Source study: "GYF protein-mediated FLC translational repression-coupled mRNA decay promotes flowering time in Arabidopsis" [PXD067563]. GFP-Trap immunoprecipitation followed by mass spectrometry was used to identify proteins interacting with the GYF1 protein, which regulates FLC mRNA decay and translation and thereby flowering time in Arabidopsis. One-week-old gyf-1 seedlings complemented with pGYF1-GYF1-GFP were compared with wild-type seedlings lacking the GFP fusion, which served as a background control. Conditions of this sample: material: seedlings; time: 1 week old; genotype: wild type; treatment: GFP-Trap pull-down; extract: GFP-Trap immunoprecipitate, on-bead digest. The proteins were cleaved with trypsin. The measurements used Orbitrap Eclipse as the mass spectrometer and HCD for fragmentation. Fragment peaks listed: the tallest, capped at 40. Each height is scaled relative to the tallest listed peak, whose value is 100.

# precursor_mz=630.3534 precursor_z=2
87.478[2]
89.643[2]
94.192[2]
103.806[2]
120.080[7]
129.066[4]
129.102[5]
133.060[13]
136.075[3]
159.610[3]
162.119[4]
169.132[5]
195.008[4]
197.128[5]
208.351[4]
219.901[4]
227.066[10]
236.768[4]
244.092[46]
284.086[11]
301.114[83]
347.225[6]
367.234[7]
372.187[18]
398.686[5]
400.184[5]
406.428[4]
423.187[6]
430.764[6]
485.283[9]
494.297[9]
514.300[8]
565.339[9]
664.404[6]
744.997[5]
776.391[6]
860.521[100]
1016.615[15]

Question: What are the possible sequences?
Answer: DQGVPVVAFSLK
Posterior probability: 99%

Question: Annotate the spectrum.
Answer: 347.23 is y3; 494.30 is y4; 565.34 is y5; 664.40 is y6; 860.52 is y8; 430.76 is y8(2+); 1016.62 is y10; 244.09 is b2; 301.11 is b3; 400.18 is b4; 129.10 is y1-H2O; 227.07 is b2-NH3; 284.09 is b3-NH3; 372.19 is a4; 169.13 is internal VP-CO; 197.13 is internal VP; 367.23 is internal PVVA; 514.30 is internal PVVAF; 120.08 is immonium F